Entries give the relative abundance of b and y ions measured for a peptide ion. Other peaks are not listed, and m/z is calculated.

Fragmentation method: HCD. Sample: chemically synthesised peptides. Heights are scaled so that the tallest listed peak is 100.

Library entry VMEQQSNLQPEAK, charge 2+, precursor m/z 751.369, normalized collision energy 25
m_z 147.113 | ab 4 | annotation y1
m_z 218.150 | ab 9 | annotation y2
m_z 231.116 | ab 16 | annotation b2
m_z 347.193 | ab 2 | annotation y3
m_z 360.159 | ab 8 | annotation b3
m_z 444.245 | ab 100 | annotation y4
m_z 488.217 | ab 8 | annotation b4
m_z 507.764 | ab 1 | annotation y9 2+
m_z 571.794 | ab 6 | annotation y10 2+
m_z 572.304 | ab 16 | annotation y5
m_z 616.276 | ab 10 | annotation b5
m_z 636.315 | ab 7 | annotation y11 2+
m_z 685.388 | ab 8 | annotation y6
m_z 701.835 | ab 5 | annotation y12 2+
m_z 703.308 | ab 3 | annotation b6
m_z 799.431 | ab 9 | annotation y7
m_z 817.351 | ab 3 | annotation b7
m_z 886.463 | ab 29 | annotation y8
m_z 930.435 | ab 9 | annotation b8
m_z 1014.521 | ab 19 | annotation y9
m_z 1058.494 | ab 17 | annotation b9
m_z 1142.580 | ab 9 | annotation y10
m_z 1271.623 | ab 15 | annotation y11
m_z 1284.589 | ab 1 | annotation b11

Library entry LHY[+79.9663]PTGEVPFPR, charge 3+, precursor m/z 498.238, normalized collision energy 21
m_z 258.650 | ab 50 | annotation y4 2+
m_z 272.172 | ab 4 | annotation y2
m_z 308.184 | ab 5 | annotation y5 2+
m_z 419.240 | ab 3 | annotation y3
m_z 439.676 | ab 20 | annotation b7 2+
m_z 489.210 | ab 22 | annotation b8 2+
m_z 494.180 | ab 3 | annotation b3
m_z 516.293 | ab 100 | annotation y4
m_z 615.361 | ab 4 | annotation y5
m_z 692.280 | ab 3 | annotation b5
m_z 749.302 | ab 3 | annotation b6
m_z 878.344 | ab 54 | annotation b7
m_z 977.413 | ab 20 | annotation b8

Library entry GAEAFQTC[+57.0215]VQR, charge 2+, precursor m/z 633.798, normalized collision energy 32
m_z 129.066 | ab 51 | annotation b2
m_z 175.119 | ab 20 | annotation y1
m_z 258.108 | ab 57 | annotation b3
m_z 303.178 | ab 20 | annotation y2
m_z 329.146 | ab 34 | annotation b4
m_z 396.195 | ab 3 | annotation y6 2+
m_z 402.246 | ab 14 | annotation y3
m_z 469.729 | ab 5 | annotation y7 2+
m_z 476.214 | ab 11 | annotation b5
m_z 562.277 | ab 32 | annotation y4
m_z 604.273 | ab 3 | annotation b6
m_z 663.324 | ab 92 | annotation y5
m_z 705.320 | ab 1 | annotation b7
m_z 791.383 | ab 100 | annotation y6
m_z 938.451 | ab 98 | annotation y7
m_z 1009.488 | ab 51 | annotation y8
m_z 1138.531 | ab 8 | annotation y9

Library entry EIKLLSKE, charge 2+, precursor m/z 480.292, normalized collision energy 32
m_z 148.060 | ab 63 | annotation y1
m_z 243.134 | ab 12 | annotation b2
m_z 276.155 | ab 51 | annotation y2
m_z 359.229 | ab 46 | annotation y6 2+
m_z 363.187 | ab 75 | annotation y3
m_z 371.229 | ab 8 | annotation b3
m_z 406.766 | ab 26 | annotation b7 2+
m_z 415.771 | ab 17 | annotation y7 2+
m_z 476.271 | ab 72 | annotation y4
m_z 484.313 | ab 23 | annotation b4
m_z 589.356 | ab 76 | annotation y5
m_z 597.397 | ab 6 | annotation b5
m_z 684.429 | ab 8 | annotation b6
m_z 717.451 | ab 100 | annotation y6
m_z 812.524 | ab 7 | annotation b7
m_z 830.535 | ab 5 | annotation y7

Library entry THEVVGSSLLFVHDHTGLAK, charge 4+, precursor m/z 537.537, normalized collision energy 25
m_z 147.113 | ab 1 | annotation y1
m_z 239.114 | ab 6 | annotation b2
m_z 312.161 | ab 2 | annotation b6 2+
m_z 368.156 | ab 5 | annotation b3
m_z 375.533 | ab 2 | annotation y10 3+
m_z 413.228 | ab 11 | annotation y11 3+
m_z 439.728 | ab 14 | annotation y8 2+
m_z 450.922 | ab 7 | annotation y12 3+
m_z 467.225 | ab 22 | annotation b4
m_z 479.933 | ab 7 | annotation y13 3+
m_z 489.262 | ab 20 | annotation y9 2+
m_z 508.944 | ab 4 | annotation y14 3+
m_z 562.796 | ab 69 | annotation y10 2+
m_z 566.293 | ab 13 | annotation b5
m_z 606.304 | ab 1 | annotation b17 3+
m_z 619.338 | ab 100 | annotation y11 2+
m_z 623.315 | ab 13 | annotation b6
m_z 626.362 | ab 4 | annotation y6
m_z 675.880 | ab 30 | annotation y12 2+
m_z 710.347 | ab 8 | annotation b7
m_z 719.396 | ab 24 | annotation y13 2+
m_z 741.389 | ab 6 | annotation y7
m_z 762.912 | ab 7 | annotation y14 2+
m_z 791.423 | ab 29 | annotation y15 2+
m_z 797.379 | ab 14 | annotation b8
m_z 840.957 | ab 2 | annotation y16 2+
m_z 878.448 | ab 7 | annotation y8
m_z 910.463 | ab 8 | annotation b9
m_z 977.516 | ab 2 | annotation y9
m_z 1023.547 | ab 2 | annotation b10
m_z 1124.585 | ab 1 | annotation y10

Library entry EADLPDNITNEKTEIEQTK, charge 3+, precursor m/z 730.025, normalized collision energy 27
m_z 201.087 | ab 3 | annotation b2
m_z 248.160 | ab 2 | annotation y2
m_z 316.114 | ab 13 | annotation b3
m_z 376.219 | ab 1 | annotation y3
m_z 429.198 | ab 2 | annotation b4
m_z 505.262 | ab 2 | annotation y4
m_z 618.346 | ab 1 | annotation y5
m_z 660.836 | ab 4 | annotation y11 2+
m_z 717.378 | ab 2 | annotation y12 2+
m_z 774.399 | ab 6 | annotation y13 2+
m_z 831.913 | ab 5 | annotation y14 2+
m_z 848.436 | ab 2 | annotation y7
m_z 880.439 | ab 100 | annotation y15 2+
m_z 936.981 | ab 5 | annotation y16 2+
m_z 976.531 | ab 1 | annotation y8
m_z 994.495 | ab 8 | annotation y17 2+
m_z 1219.616 | ab 1 | annotation y10
m_z 1320.664 | ab 2 | annotation y11

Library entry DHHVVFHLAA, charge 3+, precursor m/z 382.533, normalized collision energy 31
m_z 161.092 | ab 49 | annotation y2
m_z 195.580 | ab 10 | annotation b3 2+
m_z 253.093 | ab 67 | annotation b2
m_z 294.648 | ab 7 | annotation b5 2+
m_z 368.182 | ab 10 | annotation b6 2+
m_z 390.152 | ab 100 | annotation b3
m_z 411.235 | ab 12 | annotation y4
m_z 436.712 | ab 94 | annotation b7 2+
m_z 489.220 | ab 53 | annotation b4
m_z 558.303 | ab 8 | annotation y5
m_z 588.289 | ab 63 | annotation b5
m_z 657.372 | ab 5 | annotation y6
m_z 735.357 | ab 91 | annotation b6
m_z 872.416 | ab 6 | annotation b7

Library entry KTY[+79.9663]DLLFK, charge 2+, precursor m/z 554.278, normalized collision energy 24
m_z 147.113 | ab 71 | annotation y1
m_z 230.150 | ab 2 | annotation b2
m_z 294.181 | ab 92 | annotation y2
m_z 407.265 | ab 13 | annotation y3
m_z 407.691 | ab 2 | annotation b6 2+
m_z 490.230 | ab 3 | annotation y7 2+
m_z 520.349 | ab 64 | annotation y4
m_z 588.207 | ab 58 | annotation b4
m_z 701.291 | ab 26 | annotation b5
m_z 814.375 | ab 100 | annotation b6
m_z 878.406 | ab 20 | annotation y6
m_z 961.443 | ab 88 | annotation b7
m_z 979.454 | ab 100 | annotation y7